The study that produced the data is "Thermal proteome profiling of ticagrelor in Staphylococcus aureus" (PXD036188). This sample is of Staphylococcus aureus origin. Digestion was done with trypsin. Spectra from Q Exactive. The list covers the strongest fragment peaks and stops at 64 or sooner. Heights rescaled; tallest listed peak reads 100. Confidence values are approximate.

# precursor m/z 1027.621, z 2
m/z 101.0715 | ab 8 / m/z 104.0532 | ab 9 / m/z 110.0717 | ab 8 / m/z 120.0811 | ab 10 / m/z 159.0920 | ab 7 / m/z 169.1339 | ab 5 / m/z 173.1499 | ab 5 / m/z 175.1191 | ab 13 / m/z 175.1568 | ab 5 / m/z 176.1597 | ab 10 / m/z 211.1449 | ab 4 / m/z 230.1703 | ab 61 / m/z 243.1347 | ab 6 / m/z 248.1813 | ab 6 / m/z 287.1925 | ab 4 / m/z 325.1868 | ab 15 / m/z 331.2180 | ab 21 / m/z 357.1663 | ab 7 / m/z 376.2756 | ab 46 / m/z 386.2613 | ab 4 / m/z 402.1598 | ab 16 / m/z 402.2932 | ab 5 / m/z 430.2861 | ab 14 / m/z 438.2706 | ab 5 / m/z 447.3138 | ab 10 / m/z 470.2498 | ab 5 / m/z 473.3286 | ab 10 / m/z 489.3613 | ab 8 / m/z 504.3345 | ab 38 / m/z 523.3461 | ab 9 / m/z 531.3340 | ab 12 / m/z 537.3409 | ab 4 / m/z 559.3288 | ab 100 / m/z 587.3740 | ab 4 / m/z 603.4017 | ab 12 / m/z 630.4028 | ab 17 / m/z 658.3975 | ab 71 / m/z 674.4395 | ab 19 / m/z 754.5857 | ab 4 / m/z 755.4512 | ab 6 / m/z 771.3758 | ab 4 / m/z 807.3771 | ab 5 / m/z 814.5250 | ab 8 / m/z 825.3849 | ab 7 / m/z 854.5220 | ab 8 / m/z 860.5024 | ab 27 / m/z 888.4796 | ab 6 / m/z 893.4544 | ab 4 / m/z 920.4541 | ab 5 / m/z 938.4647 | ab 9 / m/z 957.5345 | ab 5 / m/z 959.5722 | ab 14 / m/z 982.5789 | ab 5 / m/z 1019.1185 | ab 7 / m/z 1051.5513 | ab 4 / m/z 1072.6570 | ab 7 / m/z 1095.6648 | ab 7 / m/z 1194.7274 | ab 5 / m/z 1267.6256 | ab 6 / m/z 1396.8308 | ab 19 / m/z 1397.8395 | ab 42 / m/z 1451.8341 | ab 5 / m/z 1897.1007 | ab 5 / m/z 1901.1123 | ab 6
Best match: [+229.1629]-TVEVPVQLVGEAVGAK[+229.1629]
Match probability: 0.99
PTMs: a TMT 6/10/11-plex tag on the N-terminus and a TMT 6/10/11-plex tag on K16
Monoisotopic mass: 2053.2189 Da
Intensity explained: 66%
Source protein: Large ribosomal subunit protein bL25 (rplY, Q99WA2)
Residues: 101-116
Fragment assignments:
y1: 376.2756
y2: 447.3138
y3: 504.3345
y4: 603.4017
y5: 674.4395
y7: 860.5024
y8: 959.5722
y9: 1072.6570
y12: 1396.8308
b1: 331.2180
b2: 430.2861
b3: 559.3288
b4: 658.3975
b5: 755.4512
b6: 854.5220
b7: 982.5789
b8: 1095.6648
b9: 1194.7274
b12: 1451.8341
a2: 402.2932
a3: 531.3340
a4: 630.4028
internal-PVQ: 325.1868
internal-PVQL: 438.2706
internal-PVQLV: 537.3409
immonium Q: 101.0715
cleaved tag: 230.1703